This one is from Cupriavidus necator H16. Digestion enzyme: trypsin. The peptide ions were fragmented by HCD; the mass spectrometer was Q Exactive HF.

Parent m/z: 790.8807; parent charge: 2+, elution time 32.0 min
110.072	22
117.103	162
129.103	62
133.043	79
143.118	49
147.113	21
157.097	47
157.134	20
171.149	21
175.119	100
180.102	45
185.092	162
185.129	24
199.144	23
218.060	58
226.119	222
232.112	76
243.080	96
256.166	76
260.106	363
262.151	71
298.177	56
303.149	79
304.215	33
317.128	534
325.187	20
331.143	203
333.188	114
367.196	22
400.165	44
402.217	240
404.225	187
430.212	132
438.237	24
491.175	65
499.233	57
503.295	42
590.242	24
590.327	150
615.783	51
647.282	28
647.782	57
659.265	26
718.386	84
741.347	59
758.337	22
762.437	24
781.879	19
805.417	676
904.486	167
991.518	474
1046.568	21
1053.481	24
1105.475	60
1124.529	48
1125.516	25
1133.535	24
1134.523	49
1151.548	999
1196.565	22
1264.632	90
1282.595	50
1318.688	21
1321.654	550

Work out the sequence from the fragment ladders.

For the precursor at m/z 790.8807 in charge state 2+, the neutral mass is 1579.747 Da.

Series: y; read from: C-terminus; start: water plus a proton (19.018):
y1 175.119: +156.101 = R
y2 262.151: +87.032 = S
y3 333.188: +71.037 = A
y4 404.225: +71.037 = A
y5 503.295: +99.070 = V
y6 590.327: +87.032 = S
y7 718.386: +128.059 = Q
y8 805.417: +87.031 = S
y9 904.486: +99.069 = V
y10 991.518: +87.032 = S
y11 1151.548: +160.030 = C(+57.02)
y12 1264.632: +113.084 = L/I
y13 1321.654: +57.022 = G
Final y -> MH+: 259.10 = a mass that would fit C(+57.02) + V, or M + Q

b ladder as read from the N-terminus, with a proton (1.007) as the base:
b2 260.106: +259.099 = a mass that would fit C(+57.02) + V, or M + Q
b3 317.128: +57.022 = G
b4 430.212: +113.084 = L/I
b5 590.242: +160.030 = C(+57.02)

Putting the steps together: {259.099}GLC(+57.02)SVSQSVAASR. This is not a full sequence. L = Leu or Ile.

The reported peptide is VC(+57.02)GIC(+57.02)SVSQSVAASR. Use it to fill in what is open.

VC(+57.02) accounts for the 259.099 gap (calc. 259.099).
Whole peptide: calculated 1579.745 Da, measured 1579.747.

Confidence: confident, 99%
Annotation:
| m/z | ion |
|---|---|
| 133.043 | Imm-C(cam) |
| 175.119 | y1 |
| 218.060 | int(C(+57.02)G) |
| 232.112 | a2 |
| 260.106 | b2 |
| 262.151 | y2 |
| 317.128 | b3 |
| 331.143 | int(C(+57.02)GI) |
| 333.188 | y3 |
| 402.217 | a4 |
| 404.225 | y4 |
| 430.212 | b4 |
| 491.175 | int(C(+57.02)GIC(+57.02)) |
| 503.295 | y5 |
| 590.242 | b5 |
| 590.327 | y6 |
| 659.265 | b6-H2O |
| 718.386 | y7 |
| 741.347 | y14(2+) |
| 758.337 | b7-H2O |
| 781.879 | precursor-H2O(2+) |
| 805.417 | y8 |
| 904.486 | y9 |
| 991.518 | y10 |
| 1133.535 | y11-H2O |
| 1134.523 | y11-NH3 |
| 1151.548 | y11 |
| 1264.632 | y12 |
| 1321.654 | y13 |